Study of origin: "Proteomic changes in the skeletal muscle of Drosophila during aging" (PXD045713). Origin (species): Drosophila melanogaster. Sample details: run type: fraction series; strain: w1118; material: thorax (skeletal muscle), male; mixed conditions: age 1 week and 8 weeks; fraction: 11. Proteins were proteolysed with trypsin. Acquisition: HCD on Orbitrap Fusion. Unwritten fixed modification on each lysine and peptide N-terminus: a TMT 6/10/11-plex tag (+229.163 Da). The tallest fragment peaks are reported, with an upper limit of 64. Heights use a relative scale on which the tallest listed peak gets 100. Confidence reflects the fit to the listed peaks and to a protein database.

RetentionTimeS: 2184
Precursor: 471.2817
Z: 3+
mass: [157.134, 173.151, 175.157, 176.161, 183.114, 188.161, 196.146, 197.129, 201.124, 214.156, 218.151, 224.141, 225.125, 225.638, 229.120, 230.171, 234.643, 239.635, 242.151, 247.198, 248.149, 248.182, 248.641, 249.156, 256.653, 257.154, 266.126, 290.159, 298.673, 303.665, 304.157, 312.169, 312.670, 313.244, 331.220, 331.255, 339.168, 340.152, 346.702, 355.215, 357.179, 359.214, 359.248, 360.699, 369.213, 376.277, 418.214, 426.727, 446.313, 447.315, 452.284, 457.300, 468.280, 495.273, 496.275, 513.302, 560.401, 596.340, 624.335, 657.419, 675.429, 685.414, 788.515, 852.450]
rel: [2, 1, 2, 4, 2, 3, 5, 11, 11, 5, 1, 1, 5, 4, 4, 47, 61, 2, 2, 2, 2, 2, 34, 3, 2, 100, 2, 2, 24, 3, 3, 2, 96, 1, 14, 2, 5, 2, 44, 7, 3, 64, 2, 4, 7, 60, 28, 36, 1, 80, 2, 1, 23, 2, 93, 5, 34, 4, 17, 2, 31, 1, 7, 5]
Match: EHQLDLAK
Confidence: 99%
Formula: C57[13C]8H108N14[15N]2O18; Calculated mass: 1410.8237 Da; Bond coverage: 7 of 7; Taxon: Drosophila melanogaster
Fragment assignments: {"376.28": "y(1)+ +K", "447.32": "y(2)+ +A", "560.40": "y(3)+ +L", "675.43": "y(4)+ +D", "788.52": "y(5)+ +L", "359.21": "b(1)+ +E", "496.28": "b(2)+ +H", "248.64": "b(2)++", "624.34": "b(3)+ +Q", "312.67": "b(3)++", "369.21": "b(4)++ +L", "852.45": "b(5)+ +D", "426.73": "b(5)++", "359.25": "y(1)-NH3+", "657.42": "y(4)-H2O+", "239.64": "b(2)-H2O++", "303.67": "b(3)-H2O++", "304.16": "b(3)-NH3++", "360.70": "b(4)-NH3++", "418.21": "b(5)-NH3++", "331.22": "a(1)+", "468.28": "a(2)+", "596.34": "a(3)+", "201.12": "LD-CO internal", "214.16": "QL-CO internal", "229.12": "LD internal", "242.15": "QL internal", "266.13": "HQ internal", "357.18": "QLD internal", "230.17": "whole tag"}